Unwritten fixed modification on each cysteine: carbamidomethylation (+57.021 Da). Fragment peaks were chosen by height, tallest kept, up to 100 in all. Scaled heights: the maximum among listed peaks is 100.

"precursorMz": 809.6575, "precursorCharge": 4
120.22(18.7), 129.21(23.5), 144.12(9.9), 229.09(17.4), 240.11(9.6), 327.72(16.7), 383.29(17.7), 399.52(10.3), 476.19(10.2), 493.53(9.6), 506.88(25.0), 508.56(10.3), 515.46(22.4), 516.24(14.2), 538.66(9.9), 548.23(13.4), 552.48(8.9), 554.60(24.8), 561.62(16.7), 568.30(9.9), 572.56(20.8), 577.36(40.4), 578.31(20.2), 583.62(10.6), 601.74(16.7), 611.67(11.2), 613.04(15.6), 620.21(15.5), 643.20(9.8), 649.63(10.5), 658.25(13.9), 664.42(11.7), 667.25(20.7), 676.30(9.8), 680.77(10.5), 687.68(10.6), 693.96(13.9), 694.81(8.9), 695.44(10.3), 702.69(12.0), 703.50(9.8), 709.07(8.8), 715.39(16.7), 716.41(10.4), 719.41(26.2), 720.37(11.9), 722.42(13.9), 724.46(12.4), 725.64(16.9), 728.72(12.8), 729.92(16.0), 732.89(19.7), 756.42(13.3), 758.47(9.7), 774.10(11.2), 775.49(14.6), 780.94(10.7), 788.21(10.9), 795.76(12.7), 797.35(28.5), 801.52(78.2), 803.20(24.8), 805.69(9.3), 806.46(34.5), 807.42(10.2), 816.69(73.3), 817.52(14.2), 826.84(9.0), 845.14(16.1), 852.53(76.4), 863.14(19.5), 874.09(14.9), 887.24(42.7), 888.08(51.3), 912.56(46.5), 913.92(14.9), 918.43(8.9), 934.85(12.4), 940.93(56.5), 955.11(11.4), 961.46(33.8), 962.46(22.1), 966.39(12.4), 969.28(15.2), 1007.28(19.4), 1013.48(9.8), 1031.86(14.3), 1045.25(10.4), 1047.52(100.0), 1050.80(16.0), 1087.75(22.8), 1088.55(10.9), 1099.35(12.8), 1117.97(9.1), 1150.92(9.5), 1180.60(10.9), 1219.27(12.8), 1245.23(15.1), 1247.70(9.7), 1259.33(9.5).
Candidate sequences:
#1 (pyro)-QKQNHNPEAIGDFAAAIDRNPFVAAPYAAR	very high, 99%
Modifications: cyclisation to pyroglutamate on the N-terminus
Formula: C144H215N43O43
Calculated monoisotopic mass: 3234.5959 Da
Explained intensity: 25%
Identified fragments: 577.36: y5, 719.41: y7, 816.69: y15²⁺, 961.46: y18²⁺, 1047.52: y20²⁺, 240.11: b2, 572.56: b10²⁺, 1087.75: b20²⁺, 1259.33: b23²⁺, 1013.48: b9-NH3, 803.20: b15²⁺ or y23³⁺, 887.24: b25³⁺ or y17²⁺, 120.22: F immonium, 578.31: y5 iso1, 720.37: y7 iso1

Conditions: The sample analysed here came from Methylorubrum extorquens PA1. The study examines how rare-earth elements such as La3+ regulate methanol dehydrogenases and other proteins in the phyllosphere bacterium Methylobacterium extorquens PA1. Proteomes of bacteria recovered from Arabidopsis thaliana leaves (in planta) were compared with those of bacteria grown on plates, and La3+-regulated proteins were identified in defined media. Recorded for this sample: strain: PA1; material: bacterial cells. Enzymatic digestion was performed using trypsin. Spectra from Orbitrap Fusion, fragmentation method HCD. The fragment scans are low resolution (about ±0.5 m/z).